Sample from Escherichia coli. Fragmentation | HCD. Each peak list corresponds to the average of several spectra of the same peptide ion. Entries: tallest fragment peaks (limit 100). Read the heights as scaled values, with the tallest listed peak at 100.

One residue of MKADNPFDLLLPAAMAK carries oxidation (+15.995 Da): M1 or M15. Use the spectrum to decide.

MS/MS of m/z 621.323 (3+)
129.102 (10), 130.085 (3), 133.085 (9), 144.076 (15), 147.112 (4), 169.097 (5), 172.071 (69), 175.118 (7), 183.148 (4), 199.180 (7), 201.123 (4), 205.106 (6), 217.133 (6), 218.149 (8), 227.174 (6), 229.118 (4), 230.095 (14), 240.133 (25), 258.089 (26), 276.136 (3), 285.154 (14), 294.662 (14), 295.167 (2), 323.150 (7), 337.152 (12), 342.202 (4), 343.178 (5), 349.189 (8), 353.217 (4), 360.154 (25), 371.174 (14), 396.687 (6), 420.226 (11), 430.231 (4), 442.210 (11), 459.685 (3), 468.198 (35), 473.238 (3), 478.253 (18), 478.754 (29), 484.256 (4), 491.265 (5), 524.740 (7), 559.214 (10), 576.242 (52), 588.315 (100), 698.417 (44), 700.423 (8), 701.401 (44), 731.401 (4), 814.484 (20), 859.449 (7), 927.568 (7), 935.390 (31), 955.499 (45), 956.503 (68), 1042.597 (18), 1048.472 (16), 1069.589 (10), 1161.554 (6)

On the basis of b5 at 576.242, y6 at 588.315 and y7 at 701.401, the site that fits is M1, not M15. Site assignment: M1 (M[Oxidation]KADNPFDLLLPAAMAK).

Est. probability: 99%
Marked peaks: y1-H2O = 129.102, y1-NH3 = 130.085, y1 = 147.112, internal-PA = 169.097, internal-LL-CO = 199.180, y2-NH3 = 201.123, y2 = 218.149, internal-LL = 227.174, internal-DL = 229.118, internal-PAA = 240.133, b2 = 276.136, y6++ = 294.662, y6++ iso1 = 295.167, b6++ = 337.152, internal-DLL = 342.202, y3 = 349.189, internal-LPAA = 353.217, internal-PFD = 360.154, internal-PAAM = 371.174, y4 = 420.226, internal-PAAMA = 442.210, b8-NH3++ = 459.685, b8++ = 468.198, internal-PFDL = 473.238, y5 = 491.265, b9++ = 524.740, b5-NH3 = 559.214, b5 = 576.242, y6 = 588.315, y7 = 701.401, y8 = 814.484, y9 = 927.568, b8 = 935.390, y10 = 1042.597, b9 = 1048.472, b10 = 1161.554